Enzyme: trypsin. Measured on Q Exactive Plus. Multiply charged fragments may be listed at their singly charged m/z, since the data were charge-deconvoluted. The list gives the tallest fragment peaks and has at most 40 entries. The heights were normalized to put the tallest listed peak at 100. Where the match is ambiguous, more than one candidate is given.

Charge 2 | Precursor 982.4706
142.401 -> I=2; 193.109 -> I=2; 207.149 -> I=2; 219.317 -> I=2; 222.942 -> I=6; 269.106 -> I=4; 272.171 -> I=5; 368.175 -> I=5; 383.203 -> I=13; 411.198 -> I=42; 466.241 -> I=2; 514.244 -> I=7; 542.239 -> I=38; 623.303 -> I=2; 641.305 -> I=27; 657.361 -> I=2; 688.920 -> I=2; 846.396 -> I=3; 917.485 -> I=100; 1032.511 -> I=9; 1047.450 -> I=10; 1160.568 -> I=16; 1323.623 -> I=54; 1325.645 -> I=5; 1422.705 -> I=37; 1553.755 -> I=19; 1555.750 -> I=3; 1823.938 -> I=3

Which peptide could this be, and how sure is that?
- SSVHMVYQDPYASLNPR (prob. 99%)

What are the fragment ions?
269.106,int HM
272.171,y2
368.175,int VHM
383.203,a4
411.198,b4
514.244,a5
542.239,b5
623.303,b6-H2O
641.305,b6
657.361,y6
917.485,y8
1032.511,y9
1047.450,b9
1160.568,y10
1323.623,y11
1422.705,y12
1553.755,y13

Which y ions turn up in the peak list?
y2, y6, y8, y9, y10, y11, y12 and y13.

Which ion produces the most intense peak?
m/z 917.485 is labelled y8, which refers to the last 8 residues (PYASLNPR), charge 1+.